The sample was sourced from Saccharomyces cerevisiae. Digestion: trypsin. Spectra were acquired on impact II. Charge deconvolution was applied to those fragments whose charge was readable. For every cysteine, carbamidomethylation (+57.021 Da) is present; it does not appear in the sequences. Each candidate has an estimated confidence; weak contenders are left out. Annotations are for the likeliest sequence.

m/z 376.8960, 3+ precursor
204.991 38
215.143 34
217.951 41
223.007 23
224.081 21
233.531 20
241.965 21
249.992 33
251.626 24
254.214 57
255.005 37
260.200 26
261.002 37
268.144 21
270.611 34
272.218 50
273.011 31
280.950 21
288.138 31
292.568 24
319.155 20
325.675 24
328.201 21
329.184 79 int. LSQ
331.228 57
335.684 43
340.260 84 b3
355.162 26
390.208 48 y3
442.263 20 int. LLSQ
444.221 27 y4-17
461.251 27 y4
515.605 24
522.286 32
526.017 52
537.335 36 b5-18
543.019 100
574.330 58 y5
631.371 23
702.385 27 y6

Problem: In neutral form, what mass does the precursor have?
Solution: The value is 1127.666 Da, the product of (m/z − 1.00728) and 3.

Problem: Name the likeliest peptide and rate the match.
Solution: LLLSQLATNR (prob. 0.99)

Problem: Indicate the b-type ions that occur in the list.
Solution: b3.

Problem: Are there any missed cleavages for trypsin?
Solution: Missed sites: 0.

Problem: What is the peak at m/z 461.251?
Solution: mz=461.251; ion=y4; description=the last 4 residues (ATNR), charge 1+